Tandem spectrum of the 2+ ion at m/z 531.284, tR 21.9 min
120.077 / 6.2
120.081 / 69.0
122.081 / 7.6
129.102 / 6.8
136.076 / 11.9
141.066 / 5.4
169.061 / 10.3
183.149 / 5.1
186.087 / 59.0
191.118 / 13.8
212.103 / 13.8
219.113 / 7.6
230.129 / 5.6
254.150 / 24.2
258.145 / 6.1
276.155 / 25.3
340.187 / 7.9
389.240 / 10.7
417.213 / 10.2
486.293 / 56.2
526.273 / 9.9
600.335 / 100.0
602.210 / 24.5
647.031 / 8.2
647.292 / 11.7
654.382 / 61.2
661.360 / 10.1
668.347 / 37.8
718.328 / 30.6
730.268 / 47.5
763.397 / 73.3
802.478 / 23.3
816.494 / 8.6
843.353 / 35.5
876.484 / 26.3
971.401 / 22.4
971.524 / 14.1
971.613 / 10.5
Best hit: ANIYPNLEK (98%)
PTMs: none; Formula: C48H76N12O15; Bond coverage: 5 of 8; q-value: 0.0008; Taxon: Spironucleus salmonicida; Precursor neutral mass: 1060.553 Da
Ions assigned:
276.155 → y2
389.240 → y3
600.335 → y5
763.397 → y6
876.484 → y7
186.087 → b2
129.102 → y1-H2O
258.145 → y2-H2O
169.061 → b2-NH3
136.076 → Y immonium

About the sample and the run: Sample organism: Spironucleus salmonicida. Recorded for this sample: extract: native anti-HA co-immunoprecipitation eluate. Digestion was done with trypsin. Instrument = Orbitrap Fusion Lumos.